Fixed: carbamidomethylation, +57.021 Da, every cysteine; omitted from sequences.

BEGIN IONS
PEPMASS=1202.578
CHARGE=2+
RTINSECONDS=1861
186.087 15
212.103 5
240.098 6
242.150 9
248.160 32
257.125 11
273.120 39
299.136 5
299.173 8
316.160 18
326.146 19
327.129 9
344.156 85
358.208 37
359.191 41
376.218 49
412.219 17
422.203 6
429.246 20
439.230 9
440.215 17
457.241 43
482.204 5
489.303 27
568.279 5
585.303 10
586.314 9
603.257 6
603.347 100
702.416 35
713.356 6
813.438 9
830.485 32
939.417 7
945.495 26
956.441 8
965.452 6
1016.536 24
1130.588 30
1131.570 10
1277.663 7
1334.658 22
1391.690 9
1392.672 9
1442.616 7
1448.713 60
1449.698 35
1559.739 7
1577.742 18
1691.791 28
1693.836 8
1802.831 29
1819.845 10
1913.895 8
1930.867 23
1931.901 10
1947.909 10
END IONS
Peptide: SANALQQNEGGGFNADQVNIQTK (prob. 0.99)
Theoretical neutral mass: 2403.1415 Da
Share of listed intensity explained: 86%
Bond coverage: 18 of 22
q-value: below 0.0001
Protein match: Alginate export domain-containing protein (MXAN_0219, Q1DFS2)
Precursor neutral mass: 2403.141 Da
Identified fragments:
int AN: 186.09
int LQ: 242.15
y2: 248.16
int QQ: 257.13
b3: 273.12
int NAL: 299.17
a4: 316.16
b4-H2O: 326.15
b4-NH3: 327.13
b4: 344.16
y3-H2O: 358.21
y3-NH3: 359.19
y3: 376.22
a5: 429.25
b5-H2O: 439.23
b5-NH3: 440.22
b5: 457.24
y4: 489.30
b6-NH3: 568.28
b6: 585.30
y5-NH3: 586.31
y5: 603.35
y6: 702.42
b7: 713.36
y7-NH3: 813.44
b9-NH3: 939.42
y8: 945.50
b9: 956.44
y18-H2O 2+: 965.45
y9: 1016.54
y10: 1130.59
y11: 1277.66
y12: 1334.66
y13: 1391.69
b15-NH3: 1442.62
y14: 1448.71
y15-H2O: 1559.74
y15: 1577.74
y16: 1691.79
y17-NH3: 1802.83
y17: 1819.85
y18-NH3: 1930.87
y18: 1947.91

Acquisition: The sample under study is from Myxococcus xanthus DK 1622. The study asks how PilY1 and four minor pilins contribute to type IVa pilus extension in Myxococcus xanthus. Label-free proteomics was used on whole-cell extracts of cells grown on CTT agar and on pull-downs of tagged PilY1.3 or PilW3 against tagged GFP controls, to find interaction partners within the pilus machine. Digestion of the proteins employed trypsin. Tandem mass spectra were obtained on Q Exactive.